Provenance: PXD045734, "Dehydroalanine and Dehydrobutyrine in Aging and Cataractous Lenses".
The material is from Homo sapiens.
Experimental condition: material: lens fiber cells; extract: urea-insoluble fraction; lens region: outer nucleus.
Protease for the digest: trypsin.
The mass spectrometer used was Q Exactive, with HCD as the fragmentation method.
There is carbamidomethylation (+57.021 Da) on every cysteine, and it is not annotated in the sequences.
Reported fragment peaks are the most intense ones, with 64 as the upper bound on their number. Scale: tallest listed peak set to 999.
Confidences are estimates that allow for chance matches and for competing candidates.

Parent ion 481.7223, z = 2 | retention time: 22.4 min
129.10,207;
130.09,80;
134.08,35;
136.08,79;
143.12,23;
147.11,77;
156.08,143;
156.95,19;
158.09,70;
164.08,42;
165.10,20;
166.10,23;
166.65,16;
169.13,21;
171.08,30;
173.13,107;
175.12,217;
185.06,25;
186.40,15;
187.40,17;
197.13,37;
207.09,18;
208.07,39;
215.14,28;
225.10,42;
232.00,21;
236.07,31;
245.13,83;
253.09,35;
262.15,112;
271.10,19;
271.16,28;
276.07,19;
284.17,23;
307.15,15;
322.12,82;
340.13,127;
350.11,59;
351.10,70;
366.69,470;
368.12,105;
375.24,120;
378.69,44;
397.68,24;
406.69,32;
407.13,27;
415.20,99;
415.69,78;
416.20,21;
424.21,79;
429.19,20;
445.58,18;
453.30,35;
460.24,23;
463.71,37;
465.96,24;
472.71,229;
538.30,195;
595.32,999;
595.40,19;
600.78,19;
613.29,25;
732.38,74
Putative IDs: {"DDHGYISR": "firm"}
PTMs: none; Monoisotopic mass: 961.4254 Da; Cleavages seen: 7 of 7; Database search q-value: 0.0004; Protein match: Alpha-crystallin A chain (CRYAA, P02489); Termini: one end was not made by the enzyme; Order not shown by the fragments: none
Fragment matches: 595.32 = y5; 366.69 = y6^2; 472.71 = precursor-18^2; 175.12 = y1; 538.30 = y4; 340.13 = a3; 375.24 = y3; 262.15 = y2; 368.12 = b3; 415.20 = y7-18^2; 245.13 = y2-17; 424.21 = y7^2; 136.08 = immonium Y; 415.69 = y7-17^2; 732.38 = y6; 158.09 = y1-17; 350.11 = b3-18; 225.10 = int(DH-28); 253.09 = int(DH); 407.13 = b4-18